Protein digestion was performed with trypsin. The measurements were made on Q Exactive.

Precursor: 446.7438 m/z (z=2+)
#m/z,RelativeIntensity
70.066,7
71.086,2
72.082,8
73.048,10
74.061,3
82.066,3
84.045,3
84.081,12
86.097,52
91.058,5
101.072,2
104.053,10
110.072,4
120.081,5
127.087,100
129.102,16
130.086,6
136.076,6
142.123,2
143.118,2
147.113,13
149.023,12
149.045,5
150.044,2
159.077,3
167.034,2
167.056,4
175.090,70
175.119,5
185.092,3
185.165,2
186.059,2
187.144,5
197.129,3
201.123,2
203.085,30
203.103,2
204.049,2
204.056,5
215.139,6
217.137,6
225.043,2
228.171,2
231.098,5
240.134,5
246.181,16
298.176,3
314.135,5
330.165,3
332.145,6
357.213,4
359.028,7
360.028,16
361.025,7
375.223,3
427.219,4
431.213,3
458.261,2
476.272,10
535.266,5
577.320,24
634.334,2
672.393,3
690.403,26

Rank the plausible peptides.
AMLTTEVK [0.99]

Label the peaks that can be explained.
- a2, 175.090
- Imm-L/I, 86.097
- b2, 203.085
- y6, 690.403
- y5, 577.320
- y1-H2O, 129.102
- y2, 246.181
- y1, 147.113
- Imm-K-NH3, 84.081
- y4, 476.272
- Imm-M, 104.053
- Imm-V, 72.082
- int(TTE), 332.145
- y1-NH3, 130.086
- int(LT), 215.139
- int(TE), 231.098
- int(TTE-H2O), 314.135
- int(LT-CO), 187.144
- y3-H2O, 357.213
- y6-H2O, 672.393
- int(LT-H2O), 197.129
- Imm-T, 74.061
- y3, 375.223
- Imm-E-H2O, 84.045
- int(TEV), 330.165
- int(TTEV), 431.213
- int(TT-H2O), 185.092
- int(TT), 203.103
- y4-H2O, 458.261
- y2-H2O, 228.171

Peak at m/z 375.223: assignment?
That's y3 at m/z 375.223, in other words the last 3 residues (EVK), charge 1+.